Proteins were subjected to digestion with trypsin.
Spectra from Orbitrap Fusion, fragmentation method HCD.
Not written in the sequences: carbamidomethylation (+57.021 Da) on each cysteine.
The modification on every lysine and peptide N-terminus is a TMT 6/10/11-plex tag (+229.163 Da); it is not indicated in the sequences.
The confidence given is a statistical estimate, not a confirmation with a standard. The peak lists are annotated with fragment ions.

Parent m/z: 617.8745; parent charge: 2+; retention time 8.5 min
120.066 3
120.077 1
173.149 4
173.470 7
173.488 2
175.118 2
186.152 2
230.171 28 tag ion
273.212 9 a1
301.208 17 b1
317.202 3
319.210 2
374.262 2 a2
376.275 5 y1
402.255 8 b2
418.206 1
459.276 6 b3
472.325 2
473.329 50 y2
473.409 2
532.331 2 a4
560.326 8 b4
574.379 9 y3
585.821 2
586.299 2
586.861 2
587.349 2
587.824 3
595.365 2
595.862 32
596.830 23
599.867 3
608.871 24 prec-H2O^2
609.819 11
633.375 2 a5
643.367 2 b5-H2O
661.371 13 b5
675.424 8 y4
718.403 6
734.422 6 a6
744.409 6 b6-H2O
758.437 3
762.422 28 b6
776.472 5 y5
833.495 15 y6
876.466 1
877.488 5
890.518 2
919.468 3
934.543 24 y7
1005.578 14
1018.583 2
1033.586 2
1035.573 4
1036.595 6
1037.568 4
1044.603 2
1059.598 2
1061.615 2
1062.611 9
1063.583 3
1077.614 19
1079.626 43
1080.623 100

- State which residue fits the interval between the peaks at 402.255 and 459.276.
  A residue mass of 57.021, that of glycine (G), matches the observed gap of 57.021.

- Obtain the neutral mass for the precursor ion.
  M = (m/z − 1.00728) × 2 = 1233.734 Da.

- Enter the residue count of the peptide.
  8 residues.

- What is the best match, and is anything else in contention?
  1. ATGTTTPK, 99%

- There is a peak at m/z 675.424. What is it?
  m/z 675.424 is assigned as y4, that is, the last 4 residues (TTPK), charge 1+.

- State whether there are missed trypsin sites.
  None.

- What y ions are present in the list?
  y1, y2, y3, y4, y5, y6 and y7.

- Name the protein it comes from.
  Uncharacterized protein (CHLRE_09g392867v5, A0A2K3DCH9), residues 2282 to 2289 (not unique: other genes encoding it, 1).